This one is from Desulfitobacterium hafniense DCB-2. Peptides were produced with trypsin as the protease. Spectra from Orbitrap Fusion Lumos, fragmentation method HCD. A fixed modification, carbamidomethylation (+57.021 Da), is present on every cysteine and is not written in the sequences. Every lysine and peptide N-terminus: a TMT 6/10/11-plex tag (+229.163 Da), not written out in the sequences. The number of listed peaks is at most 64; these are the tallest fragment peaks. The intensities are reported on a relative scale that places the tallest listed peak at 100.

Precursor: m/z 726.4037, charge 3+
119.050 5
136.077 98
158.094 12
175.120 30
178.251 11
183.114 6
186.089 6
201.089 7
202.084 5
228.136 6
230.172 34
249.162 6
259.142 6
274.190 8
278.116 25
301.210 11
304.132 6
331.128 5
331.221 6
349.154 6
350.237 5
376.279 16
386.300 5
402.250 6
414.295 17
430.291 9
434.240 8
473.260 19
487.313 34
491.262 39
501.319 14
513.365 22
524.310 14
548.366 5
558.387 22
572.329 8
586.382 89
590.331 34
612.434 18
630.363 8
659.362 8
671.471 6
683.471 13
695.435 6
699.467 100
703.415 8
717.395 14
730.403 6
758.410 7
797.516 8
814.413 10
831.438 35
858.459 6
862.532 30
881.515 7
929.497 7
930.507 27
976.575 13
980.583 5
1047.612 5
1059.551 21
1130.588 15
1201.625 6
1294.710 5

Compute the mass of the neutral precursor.
2176.189 Da, obtained as 3 × (m/z − 1.00728).

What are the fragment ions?
175.120 = y1, 274.190 = y2, 402.250 = y3, 501.319 = y4, 630.363 = y5, 717.395 = y6, 831.438 = y7, 930.507 = y8, 1059.551 = y9, 1130.588 = y10, 1201.625 = y11, 331.221 = b1, 430.291 = b2, 487.313 = b3, 586.382 = b4, 699.467 = b5, 862.532 = b6, 976.575 = b7, 1047.612 = b8, 158.094 = y1-17, 814.413 = y7-17, 558.387 = a4, 671.471 = a5, 186.089 = internal NA, 201.089 = internal AE, 202.084 = internal NS, 228.136 = internal VQ, 278.116 = internal YN, 331.128 = internal NSE, 349.154 = internal YNA, 136.077 = Imm-Y, 230.172 = tag ion

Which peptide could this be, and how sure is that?
TVGVIYNAAEVNSEVQVR - 99%

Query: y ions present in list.
y1, y2, y3, y4, y5, y6, y7, y8, y9, y10 and y11.